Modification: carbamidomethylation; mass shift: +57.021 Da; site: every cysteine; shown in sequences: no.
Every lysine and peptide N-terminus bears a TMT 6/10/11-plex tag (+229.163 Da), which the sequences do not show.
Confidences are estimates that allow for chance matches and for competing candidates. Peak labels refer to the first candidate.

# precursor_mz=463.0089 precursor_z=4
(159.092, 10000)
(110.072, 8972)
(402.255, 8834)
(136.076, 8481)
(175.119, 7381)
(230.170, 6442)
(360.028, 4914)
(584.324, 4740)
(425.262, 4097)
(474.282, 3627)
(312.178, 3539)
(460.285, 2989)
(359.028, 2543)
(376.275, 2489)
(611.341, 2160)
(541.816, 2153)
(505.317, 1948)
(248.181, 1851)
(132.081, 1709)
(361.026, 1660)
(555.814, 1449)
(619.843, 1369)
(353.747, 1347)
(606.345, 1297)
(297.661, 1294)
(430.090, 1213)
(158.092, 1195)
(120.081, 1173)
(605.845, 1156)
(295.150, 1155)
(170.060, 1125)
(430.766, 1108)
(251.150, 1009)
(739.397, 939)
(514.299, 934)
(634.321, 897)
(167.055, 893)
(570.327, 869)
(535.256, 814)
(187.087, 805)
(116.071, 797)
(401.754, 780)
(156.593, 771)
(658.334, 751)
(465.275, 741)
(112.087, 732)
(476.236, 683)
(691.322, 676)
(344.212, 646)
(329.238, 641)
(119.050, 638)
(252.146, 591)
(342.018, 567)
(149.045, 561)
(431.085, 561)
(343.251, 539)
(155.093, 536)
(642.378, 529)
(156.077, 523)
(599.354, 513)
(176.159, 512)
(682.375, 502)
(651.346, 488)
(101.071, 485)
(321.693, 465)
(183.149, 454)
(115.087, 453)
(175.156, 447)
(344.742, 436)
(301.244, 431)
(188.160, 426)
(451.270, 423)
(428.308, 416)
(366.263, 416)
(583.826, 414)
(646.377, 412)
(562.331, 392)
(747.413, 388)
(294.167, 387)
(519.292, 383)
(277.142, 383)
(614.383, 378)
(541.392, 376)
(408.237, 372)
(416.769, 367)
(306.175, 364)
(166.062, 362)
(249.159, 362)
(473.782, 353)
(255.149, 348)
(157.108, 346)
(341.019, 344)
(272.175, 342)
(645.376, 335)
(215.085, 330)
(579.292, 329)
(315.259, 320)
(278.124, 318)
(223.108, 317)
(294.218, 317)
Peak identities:
mz,ion
175.119,y1
312.178,y2
156.593,y2++
425.262,y3
611.341,y4
306.175,y4++
682.375,y5
739.397,y6
294.218,b1++
344.742,b2++
402.255,b3++
430.766,b4++
474.282,b5++
555.814,b6++
584.324,b7++
619.843,b8++
157.108,y1-H2O
158.092,y1-NH3
294.167,y2-H2O
295.150,y2-NH3
408.237,y3-NH3
297.661,y4-NH3++
465.275,b5-H2O++
251.150,int LH
110.072,imm(H)
112.087,imm(R-NH3)
136.076,imm(Y)
159.092,imm(W)
230.170,whole tag
Shortlist:
- KTN(+0.98)GSYGAWLHR - 0.99
Molecular formula: C78[13C]8H131N21[15N]2O22
Error: +0.9 ppm
Backbone bonds with an ion: 11 of 11
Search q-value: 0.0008
Neutral mass: 1848.006 Da
Order not fixed by the main ion series: none

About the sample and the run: The sample comes from Canis lupus familiaris. Experimental condition: material: blood plasma. Peptides were generated by digestion with trypsin. Recorded on Q Exactive Plus.